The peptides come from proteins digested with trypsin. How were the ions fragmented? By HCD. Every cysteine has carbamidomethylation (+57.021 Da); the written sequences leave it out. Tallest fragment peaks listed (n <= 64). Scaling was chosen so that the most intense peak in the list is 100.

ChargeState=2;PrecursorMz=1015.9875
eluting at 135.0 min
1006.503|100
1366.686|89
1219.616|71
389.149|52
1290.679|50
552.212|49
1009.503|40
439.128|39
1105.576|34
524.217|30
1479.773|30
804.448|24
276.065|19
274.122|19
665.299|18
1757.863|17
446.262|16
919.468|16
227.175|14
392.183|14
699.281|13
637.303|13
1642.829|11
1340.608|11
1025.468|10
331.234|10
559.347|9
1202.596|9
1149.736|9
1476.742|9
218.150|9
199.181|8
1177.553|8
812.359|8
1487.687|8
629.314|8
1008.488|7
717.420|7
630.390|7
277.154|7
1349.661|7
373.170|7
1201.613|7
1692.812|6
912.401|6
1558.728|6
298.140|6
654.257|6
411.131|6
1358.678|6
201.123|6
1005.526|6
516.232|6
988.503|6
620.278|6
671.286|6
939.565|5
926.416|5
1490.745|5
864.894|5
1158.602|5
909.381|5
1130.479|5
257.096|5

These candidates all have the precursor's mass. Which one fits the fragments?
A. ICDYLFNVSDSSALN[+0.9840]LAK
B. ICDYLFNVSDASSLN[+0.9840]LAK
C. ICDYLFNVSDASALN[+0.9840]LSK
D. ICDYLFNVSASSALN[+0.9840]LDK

Which one? A, ICDYLFNVSDSSALN[+0.9840]LAK.

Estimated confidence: 99%
Annotation: 201.12 = y2-NH3, 218.15 = y2, 274.12 = b2, 276.07 = internal-CD, 277.15 = internal-YL, 331.23 = y3, 389.15 = b3, 392.18 = internal-DYL, 439.13 = internal-CDY, 446.26 = y4, 524.22 = a4, 552.21 = b4, 559.35 = y5, 630.39 = y6, 637.30 = a5, 665.30 = b5, 717.42 = y7, 804.45 = y8, 812.36 = b6, 909.38 = b7-NH3, 919.47 = y9, 926.42 = b7, 988.50 = y10-H2O, 1006.50 = y10, 1025.47 = b8, 1105.58 = y11, 1201.61 = y12-H2O, 1202.60 = y12-NH3, 1219.62 = y12, 1349.66 = y13-NH3, 1366.69 = y13, 1479.77 = y14, 1642.83 = y15, 1757.86 = y16